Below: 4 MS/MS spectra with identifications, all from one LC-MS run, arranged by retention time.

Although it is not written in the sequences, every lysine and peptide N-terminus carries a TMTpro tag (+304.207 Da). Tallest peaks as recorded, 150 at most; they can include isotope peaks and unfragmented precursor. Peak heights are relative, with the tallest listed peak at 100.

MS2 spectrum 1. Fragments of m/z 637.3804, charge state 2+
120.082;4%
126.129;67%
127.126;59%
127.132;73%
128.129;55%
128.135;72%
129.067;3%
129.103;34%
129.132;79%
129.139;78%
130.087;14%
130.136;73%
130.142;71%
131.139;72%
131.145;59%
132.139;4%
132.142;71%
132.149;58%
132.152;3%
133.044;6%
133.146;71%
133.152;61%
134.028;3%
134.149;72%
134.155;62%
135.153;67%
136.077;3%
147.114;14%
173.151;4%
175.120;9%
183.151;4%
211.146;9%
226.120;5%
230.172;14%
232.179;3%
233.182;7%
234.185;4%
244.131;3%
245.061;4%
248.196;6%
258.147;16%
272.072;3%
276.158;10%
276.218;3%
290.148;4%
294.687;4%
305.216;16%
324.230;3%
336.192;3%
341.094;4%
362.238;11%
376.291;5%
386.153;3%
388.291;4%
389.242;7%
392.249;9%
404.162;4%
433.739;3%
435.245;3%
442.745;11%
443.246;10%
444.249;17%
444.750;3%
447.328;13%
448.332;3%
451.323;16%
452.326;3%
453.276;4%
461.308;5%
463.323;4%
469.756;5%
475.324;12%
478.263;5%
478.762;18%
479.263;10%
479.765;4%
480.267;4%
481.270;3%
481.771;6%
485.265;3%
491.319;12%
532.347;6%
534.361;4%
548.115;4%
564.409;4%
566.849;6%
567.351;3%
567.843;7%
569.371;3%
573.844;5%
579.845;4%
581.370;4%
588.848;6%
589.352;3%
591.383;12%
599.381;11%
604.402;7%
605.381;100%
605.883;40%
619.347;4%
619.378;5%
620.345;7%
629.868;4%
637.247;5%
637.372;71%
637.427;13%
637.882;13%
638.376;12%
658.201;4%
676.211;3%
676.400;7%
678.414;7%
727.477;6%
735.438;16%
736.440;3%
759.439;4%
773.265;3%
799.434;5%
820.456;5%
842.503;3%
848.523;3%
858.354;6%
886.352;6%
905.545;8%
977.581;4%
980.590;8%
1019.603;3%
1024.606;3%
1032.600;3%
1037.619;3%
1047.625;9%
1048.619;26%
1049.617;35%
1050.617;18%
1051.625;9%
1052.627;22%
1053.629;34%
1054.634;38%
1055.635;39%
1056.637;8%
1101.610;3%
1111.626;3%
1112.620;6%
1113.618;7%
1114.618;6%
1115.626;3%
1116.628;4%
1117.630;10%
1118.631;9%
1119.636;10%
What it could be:
- GIGSGM[Oxidation]K [0.90]
Modified residues: oxidation on M6
Formula: C42[13C]14H98N10[15N]4O16S
Error: +8.3 ppm
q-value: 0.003
Species: Mus musculus
Peaks accounted for: 126.129 reporter, 127.126 reporter, 127.132 reporter, 128.129 reporter, 128.135 reporter, 129.132 reporter, 129.139 reporter, 130.136 reporter, 130.142 reporter, 131.139 reporter, 131.145 reporter, 132.139 reporter, 132.142 reporter, 132.149 reporter, 132.152 reporter, 133.146 reporter, 133.152 reporter, 134.149 reporter, 134.155 reporter, 135.153 reporter, 305.216 cleaved tag, 362.238 b1+, 447.328 a2+, 448.332 a2+ 13C, 451.323 y1+, 452.326 y1+ 13C, 475.324 b2+, 532.347 b3+, 534.361 y2-CH4SO+, 591.383 a4+, 605.381 parent-CH4SO++, 605.883 parent-CH4SO++ 13C, 619.378 b4+, 637.372 y3-H2O+, 638.376 y3-H2O+ 13C, 676.400 b5+, 678.414 y4-CH4SO+, 735.438 y5-CH4SO+, 736.440 y5-CH4SO+ 13C, 759.439 b6-CH4SO+, 799.434 y5+, 848.523 y6-CH4SO+

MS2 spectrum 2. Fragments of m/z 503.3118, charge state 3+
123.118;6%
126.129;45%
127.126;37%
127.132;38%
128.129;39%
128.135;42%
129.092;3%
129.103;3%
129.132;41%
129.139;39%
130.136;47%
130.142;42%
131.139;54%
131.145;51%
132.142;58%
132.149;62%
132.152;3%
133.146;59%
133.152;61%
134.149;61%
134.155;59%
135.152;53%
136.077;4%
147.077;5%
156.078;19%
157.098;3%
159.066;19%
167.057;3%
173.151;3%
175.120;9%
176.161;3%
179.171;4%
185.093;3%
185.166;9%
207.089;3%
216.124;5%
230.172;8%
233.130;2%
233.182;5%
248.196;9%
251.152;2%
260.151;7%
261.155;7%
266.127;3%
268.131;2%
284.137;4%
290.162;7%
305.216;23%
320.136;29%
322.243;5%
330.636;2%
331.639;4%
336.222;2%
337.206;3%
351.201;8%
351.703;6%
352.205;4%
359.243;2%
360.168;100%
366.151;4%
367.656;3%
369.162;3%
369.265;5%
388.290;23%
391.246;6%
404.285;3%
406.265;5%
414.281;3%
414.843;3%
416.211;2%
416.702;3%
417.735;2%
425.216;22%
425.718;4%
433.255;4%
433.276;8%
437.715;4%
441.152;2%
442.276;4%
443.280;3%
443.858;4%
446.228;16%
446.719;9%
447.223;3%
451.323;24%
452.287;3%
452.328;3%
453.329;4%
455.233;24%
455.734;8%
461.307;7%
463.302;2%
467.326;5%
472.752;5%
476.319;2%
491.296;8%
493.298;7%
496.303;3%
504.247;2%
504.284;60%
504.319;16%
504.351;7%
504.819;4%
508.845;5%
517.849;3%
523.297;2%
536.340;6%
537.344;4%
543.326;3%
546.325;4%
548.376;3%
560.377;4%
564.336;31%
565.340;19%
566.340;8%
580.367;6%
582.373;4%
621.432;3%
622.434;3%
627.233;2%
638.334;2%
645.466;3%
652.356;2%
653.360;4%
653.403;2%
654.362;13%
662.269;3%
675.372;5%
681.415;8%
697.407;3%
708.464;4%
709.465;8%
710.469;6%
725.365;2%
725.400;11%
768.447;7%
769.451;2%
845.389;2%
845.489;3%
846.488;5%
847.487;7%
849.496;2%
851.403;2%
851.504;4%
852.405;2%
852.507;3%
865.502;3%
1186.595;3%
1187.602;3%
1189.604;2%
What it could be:
- TSAHVSGIK [0.90]
Modified residues: only the fixed ones
Formula: C54[13C]14H116N14[15N]4O19
Error: +8.0 ppm
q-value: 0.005
Species: Mus musculus
Peaks accounted for: 126.129 reporter, 127.126 reporter, 127.132 reporter, 128.129 reporter, 128.135 reporter, 129.132 reporter, 129.139 reporter, 130.136 reporter, 130.142 reporter, 131.139 reporter, 131.145 reporter, 132.142 reporter, 132.149 reporter, 132.152 reporter, 133.146 reporter, 133.152 reporter, 134.149 reporter, 134.155 reporter, 135.152 reporter, 305.216 cleaved tag, 351.201 b4++, 351.703 b4++ 13C, 352.205 b4++ 13C2, 406.265 b1+, 451.323 y1+, 452.328 y1+ 13C, 493.298 b2+, 536.340 a3+, 537.344 a3+ 13C, 543.326 y8-NH3++, 546.325 b3-H2O+, 564.336 b3+, 565.340 b3+ 13C, 566.340 b3+ 13C2, 621.432 y3+, 708.464 y4+

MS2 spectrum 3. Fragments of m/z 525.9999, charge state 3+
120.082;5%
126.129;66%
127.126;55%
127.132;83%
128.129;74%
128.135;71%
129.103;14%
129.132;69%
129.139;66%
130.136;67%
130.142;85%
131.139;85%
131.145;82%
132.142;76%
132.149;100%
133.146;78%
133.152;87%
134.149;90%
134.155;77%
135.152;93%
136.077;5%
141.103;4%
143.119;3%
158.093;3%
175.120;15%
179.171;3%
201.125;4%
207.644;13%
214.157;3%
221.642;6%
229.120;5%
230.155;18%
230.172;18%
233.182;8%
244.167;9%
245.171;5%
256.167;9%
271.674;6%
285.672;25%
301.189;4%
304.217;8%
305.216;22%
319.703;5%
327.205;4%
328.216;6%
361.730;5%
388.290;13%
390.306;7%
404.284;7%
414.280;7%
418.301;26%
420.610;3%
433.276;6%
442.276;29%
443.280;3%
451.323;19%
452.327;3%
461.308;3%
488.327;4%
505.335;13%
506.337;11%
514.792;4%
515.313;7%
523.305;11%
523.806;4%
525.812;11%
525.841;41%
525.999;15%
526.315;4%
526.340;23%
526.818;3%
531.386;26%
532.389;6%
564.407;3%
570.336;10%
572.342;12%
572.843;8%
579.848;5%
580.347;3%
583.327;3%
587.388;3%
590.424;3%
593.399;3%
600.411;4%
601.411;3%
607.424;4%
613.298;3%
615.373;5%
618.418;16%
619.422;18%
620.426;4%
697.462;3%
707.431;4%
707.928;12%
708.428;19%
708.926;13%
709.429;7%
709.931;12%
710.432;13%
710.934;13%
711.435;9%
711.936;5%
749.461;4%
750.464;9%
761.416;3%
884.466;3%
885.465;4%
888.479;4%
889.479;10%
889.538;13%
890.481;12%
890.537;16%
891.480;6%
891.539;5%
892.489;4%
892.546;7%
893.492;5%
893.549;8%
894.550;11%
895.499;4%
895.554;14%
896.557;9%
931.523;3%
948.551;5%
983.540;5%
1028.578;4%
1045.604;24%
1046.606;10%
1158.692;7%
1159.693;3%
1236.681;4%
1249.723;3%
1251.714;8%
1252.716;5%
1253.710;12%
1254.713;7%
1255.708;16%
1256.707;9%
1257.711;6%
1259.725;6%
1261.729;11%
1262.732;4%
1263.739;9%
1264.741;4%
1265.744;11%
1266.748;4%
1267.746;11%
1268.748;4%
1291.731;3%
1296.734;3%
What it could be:
- ILPPEDRK [0.98]
Modified residues: only the fixed ones
Formula: C59[13C]14H124N14[15N]4O19
Error: +8.7 ppm
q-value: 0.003
Species: Mus musculus
Peaks accounted for: 126.129 reporter, 127.126 reporter, 127.132 reporter, 128.129 reporter, 128.135 reporter, 129.132 reporter, 129.139 reporter, 130.136 reporter, 130.142 reporter, 131.139 reporter, 131.145 reporter, 132.142 reporter, 132.149 reporter, 133.146 reporter, 133.152 reporter, 134.149 reporter, 134.155 reporter, 135.152 reporter, 304.217 y2++, 305.216 cleaved tag, 361.730 y3++, 390.306 a1+, 418.301 b1+, 451.323 y1+, 452.327 y1+ 13C, 514.792 y6-NH3++, 523.305 y6++, 523.806 y6++ 13C, 525.999 parent+++, 531.386 b2+, 532.389 b2+ 13C, 579.848 y7++, 580.347 y7++ 13C, 607.424 y2+, 931.523 y5-NH3+, 948.551 y5+, 1028.578 y6-NH3+, 1045.604 y6+, 1046.606 y6+ 13C, 1158.692 y7+, 1159.693 y7+ 13C

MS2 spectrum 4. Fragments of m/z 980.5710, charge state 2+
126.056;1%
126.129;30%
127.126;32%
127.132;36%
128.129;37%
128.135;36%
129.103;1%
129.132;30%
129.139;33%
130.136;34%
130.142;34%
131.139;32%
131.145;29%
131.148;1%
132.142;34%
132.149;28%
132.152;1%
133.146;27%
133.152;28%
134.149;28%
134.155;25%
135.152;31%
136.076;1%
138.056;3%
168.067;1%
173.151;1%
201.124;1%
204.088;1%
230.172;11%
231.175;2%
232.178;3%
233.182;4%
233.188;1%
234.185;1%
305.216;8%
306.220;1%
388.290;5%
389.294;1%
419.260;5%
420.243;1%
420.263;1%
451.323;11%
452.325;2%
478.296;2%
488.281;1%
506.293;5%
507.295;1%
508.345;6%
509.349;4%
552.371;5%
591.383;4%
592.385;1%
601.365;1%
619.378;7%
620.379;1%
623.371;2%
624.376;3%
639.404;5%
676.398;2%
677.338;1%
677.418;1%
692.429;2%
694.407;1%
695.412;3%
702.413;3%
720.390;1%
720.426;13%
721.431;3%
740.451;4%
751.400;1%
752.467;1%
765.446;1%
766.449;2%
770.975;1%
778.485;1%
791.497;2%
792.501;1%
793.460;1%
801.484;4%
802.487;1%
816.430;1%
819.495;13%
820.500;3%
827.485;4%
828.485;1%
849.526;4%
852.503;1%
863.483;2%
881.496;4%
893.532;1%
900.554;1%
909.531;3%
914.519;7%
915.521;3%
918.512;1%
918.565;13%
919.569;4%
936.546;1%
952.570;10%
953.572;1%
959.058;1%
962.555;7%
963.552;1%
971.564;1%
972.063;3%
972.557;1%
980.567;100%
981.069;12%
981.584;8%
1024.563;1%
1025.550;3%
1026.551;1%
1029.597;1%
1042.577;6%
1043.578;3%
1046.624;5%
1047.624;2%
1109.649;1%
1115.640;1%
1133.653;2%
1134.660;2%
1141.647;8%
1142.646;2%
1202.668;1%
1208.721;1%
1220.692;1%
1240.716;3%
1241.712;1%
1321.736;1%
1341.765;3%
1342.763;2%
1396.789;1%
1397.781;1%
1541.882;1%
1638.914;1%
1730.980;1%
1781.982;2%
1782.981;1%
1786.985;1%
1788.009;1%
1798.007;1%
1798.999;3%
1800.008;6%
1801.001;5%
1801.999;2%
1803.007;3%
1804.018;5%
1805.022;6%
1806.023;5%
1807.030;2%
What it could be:
- NSLTVVQSSTSTK [0.99]
Modified residues: only the fixed ones
Formula: C71[13C]14H148N18[15N]4O29
Error: +7.2 ppm
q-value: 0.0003
Species: Mus musculus
Peaks accounted for: 126.129 reporter, 127.126 reporter, 127.132 reporter, 128.129 reporter, 128.135 reporter, 129.132 reporter, 129.139 reporter, 130.136 reporter, 130.142 reporter, 131.139 reporter, 131.145 reporter, 131.148 reporter, 132.142 reporter, 132.149 reporter, 132.152 reporter, 133.146 reporter, 133.152 reporter, 134.149 reporter, 134.155 reporter, 135.152 reporter, 201.124 internal SL, 305.216 cleaved tag, 306.220 cleaved tag 13C, 419.260 b1+, 420.263 b1+ 13C, 451.323 y1+, 452.325 y1+ 13C, 478.296 a2+, 488.281 b2-H2O+, 506.293 b2+, 507.295 b2+ 13C, 552.371 y2+, 591.383 a3+, 592.385 a3+ 13C, 601.365 b3-H2O+, 619.378 b3+, 620.379 b3+ 13C, 639.404 y3+, 692.429 a4+, 702.413 b4-H2O+, 720.426 b4+, 721.431 b4+ 13C, 740.451 y4+, 791.497 a5+, 792.501 a5+ 13C, 801.484 b5-H2O+, 802.487 b5-H2O+ 13C, 819.495 b5+, 820.500 b5+ 13C, 827.485 y5+, 828.485 y5+ 13C, 900.554 b6-H2O+, 914.519 y6+, 915.521 y6+ 13C, 918.565 b6+, 919.569 b6+ 13C, 971.564 parent-H2O++, 972.063 parent-NH3++, 972.557 parent-NH3++ 13C, 980.567 parent++, 981.069 parent++ 13C, 1024.563 y7-H2O+, 1025.550 y7-NH3+, 1026.551 y7-NH3+ 13C, 1029.597 b7-NH3+, 1042.577 y7+, 1043.578 y7+ 13C, 1046.624 b7+, 1047.624 b7+ 13C, 1115.640 b8-H2O+, 1133.653 b8+, 1134.660 b8+ 13C, 1141.647 y8+, 1142.646 y8+ 13C, 1202.668 b9-H2O+, 1220.692 b9+, 1240.716 y9+, 1241.712 y9+ 13C, 1321.736 b10+, 1341.765 y10+, 1342.763 y10+ 13C, 1541.882 y12+

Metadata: The sample was obtained from Mus musculus. The study examines how protein solubility changes in the mouse hippocampus during aging, profiling soluble and insoluble protein fractions. Samples from different ages and fractions were labelled with 18-plex TMT, pooled, and fractionated by basic pH reverse phase chromatography, so each run holds all conditions. Conditions of this sample: run type: fraction series; material: hippocampus; fraction: 1. Protease: trypsin. Recorded with HCD fragmentation (instrument: Orbitrap Exploris 480).